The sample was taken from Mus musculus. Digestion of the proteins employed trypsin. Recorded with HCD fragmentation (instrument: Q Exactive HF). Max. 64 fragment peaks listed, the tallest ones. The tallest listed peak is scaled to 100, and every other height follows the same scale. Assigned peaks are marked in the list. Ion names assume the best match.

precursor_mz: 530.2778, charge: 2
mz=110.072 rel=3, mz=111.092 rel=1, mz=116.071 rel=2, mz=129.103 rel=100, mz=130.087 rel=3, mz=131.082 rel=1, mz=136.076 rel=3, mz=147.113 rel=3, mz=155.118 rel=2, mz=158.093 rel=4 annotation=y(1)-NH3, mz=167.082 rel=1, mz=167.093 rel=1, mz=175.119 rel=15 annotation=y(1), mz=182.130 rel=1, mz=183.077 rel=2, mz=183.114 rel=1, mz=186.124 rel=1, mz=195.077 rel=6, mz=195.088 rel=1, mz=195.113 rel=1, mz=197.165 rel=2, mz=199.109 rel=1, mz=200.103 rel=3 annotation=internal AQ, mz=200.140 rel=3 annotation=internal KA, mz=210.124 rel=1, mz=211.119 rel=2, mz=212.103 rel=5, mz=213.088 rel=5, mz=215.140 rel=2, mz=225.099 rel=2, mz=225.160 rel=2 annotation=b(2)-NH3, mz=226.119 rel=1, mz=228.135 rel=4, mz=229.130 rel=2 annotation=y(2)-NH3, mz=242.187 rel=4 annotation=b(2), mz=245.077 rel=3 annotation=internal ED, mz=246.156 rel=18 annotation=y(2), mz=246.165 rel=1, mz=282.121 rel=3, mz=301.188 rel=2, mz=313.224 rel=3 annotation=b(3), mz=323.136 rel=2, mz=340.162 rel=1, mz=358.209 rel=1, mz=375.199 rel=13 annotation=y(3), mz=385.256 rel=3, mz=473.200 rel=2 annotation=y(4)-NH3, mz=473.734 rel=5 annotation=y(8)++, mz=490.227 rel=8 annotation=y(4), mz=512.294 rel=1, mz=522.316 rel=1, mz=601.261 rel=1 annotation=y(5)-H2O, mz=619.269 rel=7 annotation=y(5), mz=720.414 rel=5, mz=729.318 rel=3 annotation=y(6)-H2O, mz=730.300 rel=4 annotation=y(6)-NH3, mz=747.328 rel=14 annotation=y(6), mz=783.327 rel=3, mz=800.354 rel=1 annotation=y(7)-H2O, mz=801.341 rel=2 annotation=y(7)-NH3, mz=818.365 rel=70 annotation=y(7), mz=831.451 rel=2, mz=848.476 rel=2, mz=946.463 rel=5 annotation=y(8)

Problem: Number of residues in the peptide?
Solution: It contains 9 residues.

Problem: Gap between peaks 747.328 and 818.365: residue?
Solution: Observed difference: 71.037. Matching residue: alanine (A). Residue mass: 71.037.

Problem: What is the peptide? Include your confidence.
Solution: IKAQEDEAR
How sure: 99%